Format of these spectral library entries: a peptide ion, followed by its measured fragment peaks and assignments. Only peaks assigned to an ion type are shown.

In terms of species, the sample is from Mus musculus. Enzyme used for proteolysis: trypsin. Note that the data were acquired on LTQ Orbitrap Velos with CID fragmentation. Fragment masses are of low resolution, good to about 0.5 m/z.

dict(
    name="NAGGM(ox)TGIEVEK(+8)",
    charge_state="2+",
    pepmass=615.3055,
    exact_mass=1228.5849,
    m_z=[243.20, 266.25, 284.31, 383.45, 447.26, 494.34, 512.33, 530.24, 531.36, 558.49, 625.56, 682.47, 683.42, 700.43, 701.46, 718.54, 765.57, 783.60, 784.64, 830.46, 930.64, 931.69, 946.54, 947.61, 987.65, 988.64, 1026.57, 1044.52, 1045.52],
    intensity=[6, 6, 14, 13, 6, 21, 33, 11, 12, 23, 16, 27, 7, 6, 16, 10, 10, 37, 9, 5, 18, 8, 12, 4, 29, 8, 6, 100, 44],
    assignment=["b3", "y2-H2O", "y2", "y3", "b5", "y9 2+ or y4-H2O", "y4", "b6-H2O", "b6-NH3", "y11 2+", "y5", "y6", "y6 isotope", "b8-H2O", "b8-NH3", "b8", "y7-H2O", "y7", "y7 isotope", "b9-NH3", "y8", "y8 isotope", "b10", "b10 isotope", "y9", "y9 isotope", "y10-H2O", "y10", "y10 isotope"]
)
Conf.: 0.99

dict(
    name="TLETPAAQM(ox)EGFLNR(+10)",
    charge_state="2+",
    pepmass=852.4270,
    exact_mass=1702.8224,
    m_z=[299.24, 412.44, 427.34, 445.39, 559.41, 595.38, 613.47, 616.35, 617.42, 630.53, 666.31, 680.98, 727.52, 745.65, 795.55, 812.41, 892.59, 941.60, 1002.55, 1003.58, 1004.76, 1020.61, 1021.66, 1071.61, 1088.64, 1091.58, 1092.51, 1162.70, 1259.59, 1260.67, 1292.67, 1293.55, 1360.77, 1361.68, 1405.85, 1489.74],
    intensity=[7, 18, 9, 9, 12, 5, 5, 29, 8, 68, 11, 66, 10, 30, 9, 11, 20, 7, 5, 8, 5, 32, 15, 6, 12, 41, 18, 6, 100, 64, 6, 6, 21, 7, 9, 5],
    assignment=["y2", "y3", "b4-H2O", "b4", "y4", "b6-H2O", "b6", "y5", "y5 isotope", "y11 2+", "b7-H2O", "y12 2+", "y6-H2O", "y6 or y13 2+", "b8-NH3", "b8", "y7", "b9-H2O", "y8-H2O", "y8-NH3", "y8-NH3 isotope", "y8", "y8 isotope", "b10-NH3", "b10", "y9", "y9 isotope", "y10", "y11", "y11 isotope", "b12", "b12 isotope", "y12", "y12 isotope", "b13", "y13"]
)
Conf.: 0.99

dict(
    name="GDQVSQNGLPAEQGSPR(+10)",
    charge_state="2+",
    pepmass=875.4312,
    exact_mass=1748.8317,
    m_z=[282.24, 301.33, 369.31, 426.36, 536.35, 554.33, 555.29, 683.50, 729.46, 754.57, 786.42, 833.52, 834.56, 851.55, 852.58, 881.61, 899.60, 964.69, 965.62, 1021.63, 1022.67, 1118.75, 1119.69, 1135.69, 1196.58, 1324.76],
    intensity=[3, 3, 3, 3, 2, 17, 2, 12, 6, 3, 2, 5, 5, 100, 28, 6, 9, 7, 5, 13, 10, 4, 2, 11, 2, 2],
    assignment=["y2", "b3", "y3", "y4", "y5-H2O", "y5", "y5 isotope", "y6", "b7", "y7", "b8", "y8-H2O", "y8-NH3", "y8", "y8 isotope", "b9-H2O", "b9", "y9", "y9 isotope", "y10", "y10 isotope", "y11-NH3", "y11-NH3 isotope", "y11", "b12", "b13"]
)
Conf.: 0.99

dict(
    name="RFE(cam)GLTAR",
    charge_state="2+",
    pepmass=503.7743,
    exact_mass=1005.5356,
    m_z=[158.18, 175.10, 287.25, 460.37, 462.38, 473.42, 474.40, 517.40, 518.39, 547.30, 643.44, 660.39, 661.43, 703.50, 704.52, 761.55, 762.53, 814.57, 832.56, 833.55, 850.57, 851.51],
    intensity=[18, 46, 14, 14, 22, 100, 38, 33, 12, 16, 25, 49, 19, 48, 16, 42, 21, 11, 64, 35, 80, 37],
    assignment=["y1-NH3", "y1", "b2-NH3", "y4", "a3", "b3-NH3", "b3-NH3 isotope", "y5", "y5 isotope", "b4", "b5-NH3", "b5", "b5 isotope", "y6", "y6 isotope", "b6", "b6 isotope", "b7-H2O", "b7", "b7 isotope", "y7", "y7 isotope"]
)
Conf.: 0.90

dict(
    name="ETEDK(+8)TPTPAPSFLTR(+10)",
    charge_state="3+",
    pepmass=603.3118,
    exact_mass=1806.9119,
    m_z=[365.67, 449.71, 546.38, 633.52, 667.60, 712.44, 730.51, 731.56, 789.56, 801.62, 892.53, 898.58, 899.49, 910.53, 1060.60],
    intensity=[53, 60, 17, 17, 8, 10, 100, 11, 12, 9, 40, 37, 10, 16, 16],
    assignment=["y6 2+", "y8 2+", "y4", "y5", "y12 2+", "b6", "y6", "y6 isotope", "y14 2+", "y7", "b8-H2O", "y8", "y8 isotope", "b8", "b10-H2O"]
)
Conf.: 0.99